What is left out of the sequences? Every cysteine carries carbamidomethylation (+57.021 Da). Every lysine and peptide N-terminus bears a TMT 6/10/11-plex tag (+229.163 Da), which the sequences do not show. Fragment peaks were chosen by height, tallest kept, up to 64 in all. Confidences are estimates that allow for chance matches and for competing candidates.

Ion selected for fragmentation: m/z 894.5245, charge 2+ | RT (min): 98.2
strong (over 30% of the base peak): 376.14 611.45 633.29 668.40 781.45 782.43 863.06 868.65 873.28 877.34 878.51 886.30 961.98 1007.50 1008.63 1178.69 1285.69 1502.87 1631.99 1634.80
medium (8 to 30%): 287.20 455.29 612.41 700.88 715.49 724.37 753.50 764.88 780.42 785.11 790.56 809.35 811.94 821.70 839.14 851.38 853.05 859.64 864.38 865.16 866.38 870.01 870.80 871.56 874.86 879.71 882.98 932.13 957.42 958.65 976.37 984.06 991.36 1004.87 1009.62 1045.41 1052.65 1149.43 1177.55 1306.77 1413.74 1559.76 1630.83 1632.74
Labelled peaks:
* 376.14 = y1+ +K
* 633.29 = y3+ +EQ
* 780.42 = y4+ +F
* 1007.50 = y6+ +IN
* 1177.55 = y8+ +GI
* 287.20 = b1+ +G
* 611.45 = b4+ +PVQ
* 668.40 = b5+ +G
* 781.45 = b6+ +I
* 1008.63 = b8+ +IN
* 455.29 = a3+
* 753.50 = a6+
* 886.30 = precursor-NH3++
* 782.43 = b6+ isotope
* 1009.62 = b8+ isotope
Peptide call: GPVQGIINFEQK, 99%
Modified residues: only the fixed ones | Elemental formula: C76[13C]8H136N18[15N]2O22 | Precursor mass error: -0.1 ppm | Bond coverage: 7 of 11 | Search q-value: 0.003 | Organism: Homo sapiens | Observed mass: 1787.034 Da | Peptide ends: one end was not made by the enzyme

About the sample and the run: The sample material stems from Homo sapiens. Sample conditions: fraction: 17. Digestion of the proteins employed trypsin. Peptides were fragmented with CID and the spectra were recorded on Orbitrap Fusion Lumos. Low-resolution MS/MS; allow 0.5 m/z on fragment masses.